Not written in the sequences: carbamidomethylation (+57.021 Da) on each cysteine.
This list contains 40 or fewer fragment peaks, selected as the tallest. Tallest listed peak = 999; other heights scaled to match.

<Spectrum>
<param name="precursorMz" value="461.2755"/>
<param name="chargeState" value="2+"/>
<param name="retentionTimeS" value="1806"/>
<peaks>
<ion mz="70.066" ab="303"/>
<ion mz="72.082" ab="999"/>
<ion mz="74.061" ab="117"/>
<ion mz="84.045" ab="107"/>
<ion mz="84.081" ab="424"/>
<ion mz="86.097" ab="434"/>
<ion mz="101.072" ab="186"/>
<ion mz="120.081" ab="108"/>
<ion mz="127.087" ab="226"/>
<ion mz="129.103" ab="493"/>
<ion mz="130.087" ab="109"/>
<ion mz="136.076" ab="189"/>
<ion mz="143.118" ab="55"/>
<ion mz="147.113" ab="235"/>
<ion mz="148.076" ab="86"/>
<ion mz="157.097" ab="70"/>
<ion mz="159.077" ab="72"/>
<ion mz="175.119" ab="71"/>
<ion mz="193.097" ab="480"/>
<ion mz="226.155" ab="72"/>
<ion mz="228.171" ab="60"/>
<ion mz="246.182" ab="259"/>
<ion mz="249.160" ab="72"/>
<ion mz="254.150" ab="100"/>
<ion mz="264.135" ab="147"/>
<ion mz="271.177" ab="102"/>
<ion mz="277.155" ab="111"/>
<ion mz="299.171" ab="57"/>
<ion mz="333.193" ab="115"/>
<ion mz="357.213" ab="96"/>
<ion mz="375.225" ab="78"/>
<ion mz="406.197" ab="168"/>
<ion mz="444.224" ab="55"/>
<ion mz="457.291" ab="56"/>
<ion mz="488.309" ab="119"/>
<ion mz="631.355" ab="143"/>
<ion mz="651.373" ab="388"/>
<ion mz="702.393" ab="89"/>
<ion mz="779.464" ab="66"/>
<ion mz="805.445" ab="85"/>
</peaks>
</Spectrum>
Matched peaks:
* 147.113 = y1 +K
* 246.182 = y2 +V
* 375.225 = y3 +E
* 488.309 = y4 +L
* 651.373 = y5 +Y
* 271.177 = b2 +VK(+43.01)
* 129.103 = y1-H2O
* 130.087 = y1-NH3
* 228.171 = y2-H2O
* 357.213 = y3-H2O
* 805.445 = y6-NH3
* 254.150 = b2-NH3
* 249.160 = internal YL-CO
* 277.155 = internal YL
* 406.197 = internal YLE
* 72.082 = immonium V
* 84.045 = immonium E-H2O
* 84.081 = immonium K-NH3
* 86.097 = immonium L/I
* 136.076 = immonium Y
Assignment: VK(+43.01)YLEVK
Confidence in the match: 55%
Other possibilities: (+43.01)-VKYLEVK (prob. 35%)
Same sequence; the site is what is uncertain.

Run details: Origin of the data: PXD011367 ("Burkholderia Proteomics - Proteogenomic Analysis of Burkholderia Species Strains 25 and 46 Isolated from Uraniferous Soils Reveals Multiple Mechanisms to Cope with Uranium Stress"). The sample was obtained from Burkholderia sp. H5.7(2011). The digest was prepared with trypsin. MS used: Q Exactive.